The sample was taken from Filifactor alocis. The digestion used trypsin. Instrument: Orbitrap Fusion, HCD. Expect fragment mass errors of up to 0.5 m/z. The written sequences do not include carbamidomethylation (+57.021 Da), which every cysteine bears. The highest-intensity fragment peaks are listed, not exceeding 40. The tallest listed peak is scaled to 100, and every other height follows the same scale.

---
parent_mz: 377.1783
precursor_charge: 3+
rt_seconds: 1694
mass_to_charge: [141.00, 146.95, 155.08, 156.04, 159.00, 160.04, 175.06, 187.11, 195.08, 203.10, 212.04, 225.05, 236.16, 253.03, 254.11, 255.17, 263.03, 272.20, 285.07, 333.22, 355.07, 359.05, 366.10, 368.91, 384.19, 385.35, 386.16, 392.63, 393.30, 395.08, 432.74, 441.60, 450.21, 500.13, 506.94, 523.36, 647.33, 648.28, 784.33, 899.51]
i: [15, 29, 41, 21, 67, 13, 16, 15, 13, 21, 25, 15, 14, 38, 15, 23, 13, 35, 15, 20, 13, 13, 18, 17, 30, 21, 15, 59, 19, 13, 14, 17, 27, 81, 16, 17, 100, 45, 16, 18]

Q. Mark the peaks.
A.
175.06 → y1 +R
272.20 → y2 +P
386.16 → y3 +N
500.13 → y4 +N
647.33 → y5 +F
784.33 → y6 +H
392.63 → y6^2
899.51 → y7 +D
450.21 → y7^2
255.17 → y2-NH3
203.10 → a2
648.28 → y5 13C

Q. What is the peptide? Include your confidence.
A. VMDHFNNPR (prob. 99%)

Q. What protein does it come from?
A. Fe-S iron-sulfur cluster assembly protein, NifU family (nifU, D6GRD0), residues 7 to 15.

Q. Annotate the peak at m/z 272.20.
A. m/z 272.20 corresponds to y2, i.e. the last 2 residues (PR), charge 1+.

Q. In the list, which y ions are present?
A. y1, y2, y3, y4, y5, y6 and y7.

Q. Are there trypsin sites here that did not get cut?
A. No, none.